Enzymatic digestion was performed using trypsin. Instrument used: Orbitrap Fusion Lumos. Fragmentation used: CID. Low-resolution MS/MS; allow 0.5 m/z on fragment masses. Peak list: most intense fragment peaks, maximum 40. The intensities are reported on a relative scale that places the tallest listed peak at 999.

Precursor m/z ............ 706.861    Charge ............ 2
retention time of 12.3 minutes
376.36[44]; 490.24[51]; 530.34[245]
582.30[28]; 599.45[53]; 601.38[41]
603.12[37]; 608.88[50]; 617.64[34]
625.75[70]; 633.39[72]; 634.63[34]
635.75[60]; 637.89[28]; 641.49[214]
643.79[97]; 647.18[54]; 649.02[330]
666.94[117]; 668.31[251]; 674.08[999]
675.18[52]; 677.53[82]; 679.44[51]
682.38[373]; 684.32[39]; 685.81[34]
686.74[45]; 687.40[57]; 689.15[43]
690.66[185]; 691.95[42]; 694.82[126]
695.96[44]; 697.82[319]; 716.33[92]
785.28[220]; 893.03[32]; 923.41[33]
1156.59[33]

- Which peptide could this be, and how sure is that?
  [+229.1629]-NGSLDS[+79.9663]PGK[+229.1629]
Estimated confidence: 99%

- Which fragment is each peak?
  376.36 y1
530.34 y3
599.45 y4-H3PO4
601.38 b4
679.44 y4-H2O
697.82 precursor-H2O^2+
716.33 b5
785.28 b6-H3PO4

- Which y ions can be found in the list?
  y1 and y3.

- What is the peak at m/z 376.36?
  You are looking at y1 at m/z 376.36, which corresponds to the last residue (K), charge 1+.